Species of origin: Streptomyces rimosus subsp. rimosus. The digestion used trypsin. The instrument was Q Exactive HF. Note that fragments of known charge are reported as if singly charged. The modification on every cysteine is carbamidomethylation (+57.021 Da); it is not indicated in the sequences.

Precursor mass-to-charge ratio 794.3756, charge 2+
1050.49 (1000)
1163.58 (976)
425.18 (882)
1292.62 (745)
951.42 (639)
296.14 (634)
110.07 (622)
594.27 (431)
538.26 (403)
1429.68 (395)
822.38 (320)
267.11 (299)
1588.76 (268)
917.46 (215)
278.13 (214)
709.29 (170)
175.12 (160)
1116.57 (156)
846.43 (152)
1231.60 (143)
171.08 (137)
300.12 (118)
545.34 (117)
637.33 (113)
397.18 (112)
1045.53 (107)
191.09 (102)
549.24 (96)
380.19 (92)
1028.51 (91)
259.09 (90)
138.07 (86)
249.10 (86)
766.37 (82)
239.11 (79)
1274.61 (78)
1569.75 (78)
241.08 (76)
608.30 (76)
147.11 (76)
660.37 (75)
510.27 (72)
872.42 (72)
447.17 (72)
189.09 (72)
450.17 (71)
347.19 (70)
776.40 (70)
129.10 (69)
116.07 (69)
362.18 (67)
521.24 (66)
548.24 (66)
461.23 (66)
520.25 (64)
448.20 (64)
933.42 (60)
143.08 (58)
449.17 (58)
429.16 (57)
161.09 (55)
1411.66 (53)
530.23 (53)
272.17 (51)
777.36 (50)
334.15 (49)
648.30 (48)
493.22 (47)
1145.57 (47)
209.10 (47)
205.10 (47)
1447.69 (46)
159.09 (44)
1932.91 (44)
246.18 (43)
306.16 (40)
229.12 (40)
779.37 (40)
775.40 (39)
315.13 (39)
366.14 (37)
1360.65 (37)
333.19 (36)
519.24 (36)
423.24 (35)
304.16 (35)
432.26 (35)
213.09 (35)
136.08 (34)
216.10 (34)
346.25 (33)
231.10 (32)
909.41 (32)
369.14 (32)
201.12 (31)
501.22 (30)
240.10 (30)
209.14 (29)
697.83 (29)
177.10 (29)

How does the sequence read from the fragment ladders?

The precursor has m/z 794.3756 and charge 2+, which gives a neutral mass of 1586.737 Da.

From a start of water plus a proton (19.018), the y ions read from the C-terminal end:
y1 175.12: +156.10 = R
y3 333.19: +158.07 = a gap that may be A + S, or G + T (this step gives no order)
y4 493.22: +160.03 = C(+57.02)
y5 594.27: +101.05 = T
y6 709.29: +115.02 = D
y7 822.38: +113.09 = L/I
y8 951.42: +129.04 = E
y9 1050.49: +99.07 = V
y10 1163.58: +113.09 = L/I
y11 1292.62: +129.04 = E
y12 1429.68: +137.06 = H
Gap between the last y ion and the whole peptide (MH+): 158.06 = a gap that may be A + S, or G + T (this step gives no order)

Reading from the N-terminal end, the b series starts at a proton (1.007):
b(n) 296.14: +295.13 = a gap that this step does not resolve
b(n) 425.18: +129.04 = E
b(n) 538.26: +113.08 = L/I
b(n) 637.33: +99.07 = V
b(n) 766.37: +129.04 = E

Putting the steps together: {158.06}HELVELDTC{158.07}R. This is not a full sequence. Leu and Ile weigh the same, so both are written L.

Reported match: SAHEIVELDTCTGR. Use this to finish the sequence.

Gap 158.06 -> SA (158.069)
Gap 158.07 -> TG (158.069)
Total: 1586.736 Da calculated, 1586.737 Da from the precursor.

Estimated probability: 99%
Peaks accounted for: {"1050.49": "y9", "1163.58": "y10", "425.18": "b4", "1292.62": "y11", "951.42": "y8", "296.14": "b3", "110.07": "imm H", "594.27": "y5", "538.26": "b5", "1429.68": "y12", "822.38": "y7", "267.11": "int HE", "278.13": "b3-H2O", "709.29": "y6", "175.12": "y1", "637.33": "b6", "397.18": "a4", "380.19": "int HEI", "249.10": "int HE-H2O", "766.37": "b7", "239.11": "int HE-CO", "1274.61": "y11-H2O", "362.18": "int HEI-H2O", "520.25": "b5-H2O", "933.42": "y8-H2O", "1411.66": "y12-H2O", "493.22": "y4", "1145.57": "y10-H2O", "209.10": "int AH", "229.12": "int VE", "333.19": "y3", "201.12": "int VE-CO"}